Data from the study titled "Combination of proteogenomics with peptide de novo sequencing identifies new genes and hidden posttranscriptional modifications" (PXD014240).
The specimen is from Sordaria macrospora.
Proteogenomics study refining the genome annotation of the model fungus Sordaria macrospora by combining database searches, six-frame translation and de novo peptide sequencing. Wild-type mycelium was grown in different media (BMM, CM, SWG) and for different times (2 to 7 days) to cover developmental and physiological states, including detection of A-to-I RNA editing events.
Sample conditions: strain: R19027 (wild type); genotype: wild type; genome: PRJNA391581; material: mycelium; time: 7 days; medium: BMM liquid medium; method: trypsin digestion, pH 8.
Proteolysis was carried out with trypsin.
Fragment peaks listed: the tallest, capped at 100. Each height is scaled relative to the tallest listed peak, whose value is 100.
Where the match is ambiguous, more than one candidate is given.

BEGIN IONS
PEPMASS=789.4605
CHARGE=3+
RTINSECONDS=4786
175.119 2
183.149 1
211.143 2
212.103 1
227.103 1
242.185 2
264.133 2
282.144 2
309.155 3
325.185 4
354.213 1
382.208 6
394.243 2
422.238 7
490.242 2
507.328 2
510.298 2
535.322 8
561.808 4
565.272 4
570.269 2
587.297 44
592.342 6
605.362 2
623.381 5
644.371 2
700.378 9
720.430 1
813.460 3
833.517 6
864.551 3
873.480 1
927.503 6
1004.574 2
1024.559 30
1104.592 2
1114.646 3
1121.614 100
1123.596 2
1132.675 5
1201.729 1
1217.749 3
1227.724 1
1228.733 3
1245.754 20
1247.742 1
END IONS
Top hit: LKPGQVPLPTTLPPNLIPPSMR
Probability correct: 99%
Modified residues: none; Precursor error: +1.7 ppm; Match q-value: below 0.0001; Neutral mass: 2365.360 Da; Order taken from the database: L1-K2, P3-V6, P9-T11, P19-M21
Fragment annotation: 1121.614 is y10, 587.297 is y5, 1024.559 is y9, 1245.754 is b12, 700.378 is y6, 535.322 is int PPNLI, 422.238 is int LPPN, 833.517 is b8, 382.208 is int PGQV, 927.503 is y8, 592.342 is int PGQVPL, 1132.675 is b11, 623.381 is b6, 325.185 is int QVP, 1228.733 is b12-NH3, 1114.646 is b11-H2O, 309.155 is int PPN, 1217.749 is a12, 813.460 is y7, 570.269 is y5-NH3, 242.185 is b2, 175.119 is y1, 490.242 is y4, 1104.592 is y10-NH3, 282.144 is int PPS, 264.133 is int PPS-H2O, 211.143 is int PL, 720.430 is b7, 183.149 is int PL-CO, 212.103 is int PN, 1227.724 is b12-H2O